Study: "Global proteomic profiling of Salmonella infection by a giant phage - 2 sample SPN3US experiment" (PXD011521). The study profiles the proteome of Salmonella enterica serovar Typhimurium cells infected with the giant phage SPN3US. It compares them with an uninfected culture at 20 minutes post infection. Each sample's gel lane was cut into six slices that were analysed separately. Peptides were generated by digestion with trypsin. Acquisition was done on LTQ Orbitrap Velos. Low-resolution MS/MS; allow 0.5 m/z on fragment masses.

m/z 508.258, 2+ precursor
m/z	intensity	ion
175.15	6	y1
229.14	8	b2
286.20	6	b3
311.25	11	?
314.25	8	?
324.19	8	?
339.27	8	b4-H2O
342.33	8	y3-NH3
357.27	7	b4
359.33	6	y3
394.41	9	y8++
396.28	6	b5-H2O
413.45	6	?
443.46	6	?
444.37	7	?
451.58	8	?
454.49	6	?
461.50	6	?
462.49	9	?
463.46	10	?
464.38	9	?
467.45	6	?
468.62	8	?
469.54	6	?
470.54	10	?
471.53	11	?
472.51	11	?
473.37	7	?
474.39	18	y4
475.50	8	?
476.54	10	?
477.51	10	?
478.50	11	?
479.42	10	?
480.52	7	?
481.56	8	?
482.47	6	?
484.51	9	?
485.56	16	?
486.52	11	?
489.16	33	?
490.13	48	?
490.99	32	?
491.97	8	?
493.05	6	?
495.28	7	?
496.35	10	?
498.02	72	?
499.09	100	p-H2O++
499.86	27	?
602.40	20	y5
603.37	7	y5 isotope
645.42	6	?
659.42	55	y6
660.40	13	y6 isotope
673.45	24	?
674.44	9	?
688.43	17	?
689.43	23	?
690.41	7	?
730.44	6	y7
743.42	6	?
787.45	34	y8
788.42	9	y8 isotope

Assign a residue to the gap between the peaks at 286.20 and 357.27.
Taking the difference yields 71.07, in agreement with alanine (A), residue mass 71.04.

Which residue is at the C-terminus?
R (arginine).

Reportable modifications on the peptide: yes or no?
None to report.

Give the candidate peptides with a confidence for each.
1. LDGAGQDALR (prob. 99%)

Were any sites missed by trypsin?
No site was missed.

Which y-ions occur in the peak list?
y1, y3, y4, y5, y6, y7 and y8.

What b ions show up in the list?
b2, b3 and b4.